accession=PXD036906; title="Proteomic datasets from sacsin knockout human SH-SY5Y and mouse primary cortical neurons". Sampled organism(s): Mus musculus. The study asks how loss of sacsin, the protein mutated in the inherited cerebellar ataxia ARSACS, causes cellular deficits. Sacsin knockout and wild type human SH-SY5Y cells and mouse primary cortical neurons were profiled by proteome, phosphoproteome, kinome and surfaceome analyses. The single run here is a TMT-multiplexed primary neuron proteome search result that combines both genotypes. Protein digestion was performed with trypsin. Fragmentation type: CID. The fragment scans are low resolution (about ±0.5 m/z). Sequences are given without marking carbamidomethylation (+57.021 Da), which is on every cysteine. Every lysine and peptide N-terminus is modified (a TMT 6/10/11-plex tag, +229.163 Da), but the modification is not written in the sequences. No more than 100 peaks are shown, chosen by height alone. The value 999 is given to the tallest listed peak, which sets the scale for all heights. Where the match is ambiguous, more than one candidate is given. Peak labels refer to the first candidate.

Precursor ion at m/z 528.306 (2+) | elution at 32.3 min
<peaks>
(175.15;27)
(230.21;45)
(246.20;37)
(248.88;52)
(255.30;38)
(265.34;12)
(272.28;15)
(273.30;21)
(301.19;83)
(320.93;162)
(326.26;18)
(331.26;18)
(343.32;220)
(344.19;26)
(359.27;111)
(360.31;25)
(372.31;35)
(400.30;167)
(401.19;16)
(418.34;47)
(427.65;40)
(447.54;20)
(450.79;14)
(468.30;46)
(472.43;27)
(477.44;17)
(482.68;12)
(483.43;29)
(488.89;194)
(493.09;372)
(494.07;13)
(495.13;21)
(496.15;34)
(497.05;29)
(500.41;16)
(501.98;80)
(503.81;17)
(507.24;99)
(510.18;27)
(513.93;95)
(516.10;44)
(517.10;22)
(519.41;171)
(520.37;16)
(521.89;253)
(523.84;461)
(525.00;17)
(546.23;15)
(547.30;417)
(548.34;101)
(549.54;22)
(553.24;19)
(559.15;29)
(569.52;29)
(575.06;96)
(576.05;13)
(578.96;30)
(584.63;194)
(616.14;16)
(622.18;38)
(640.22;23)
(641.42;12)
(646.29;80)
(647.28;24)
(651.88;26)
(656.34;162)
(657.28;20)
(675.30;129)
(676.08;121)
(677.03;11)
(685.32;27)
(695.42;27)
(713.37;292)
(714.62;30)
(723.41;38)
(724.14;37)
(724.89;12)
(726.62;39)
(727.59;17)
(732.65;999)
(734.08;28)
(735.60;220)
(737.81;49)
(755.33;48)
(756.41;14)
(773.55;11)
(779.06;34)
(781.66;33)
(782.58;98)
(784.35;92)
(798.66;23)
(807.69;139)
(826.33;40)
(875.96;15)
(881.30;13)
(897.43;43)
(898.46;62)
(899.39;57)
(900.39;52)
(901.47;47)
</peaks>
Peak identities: 175.15: y_1 | 343.32: y_3 | 656.34: y_6 | 755.33: y_7 | 301.19: b_1 | 400.30: b_2 | 713.37: b_5 | 784.35: b_6 | 695.42: b_5-H2O | 273.30: a_1 | 372.31: a_2 | 519.41: precursor-H2O 2+ | 401.19: b_2 isotope | 657.28: y_6 isotope | 756.41: y_7 isotope
Proposed sequence: AVPSEAPR
How sure: confident
PTMs: only the fixed ones
Elemental formula: C43[13C]4H79N12[15N]O14
Monoisotopic mass: 1054.5974 Da
Intensity explained: 18%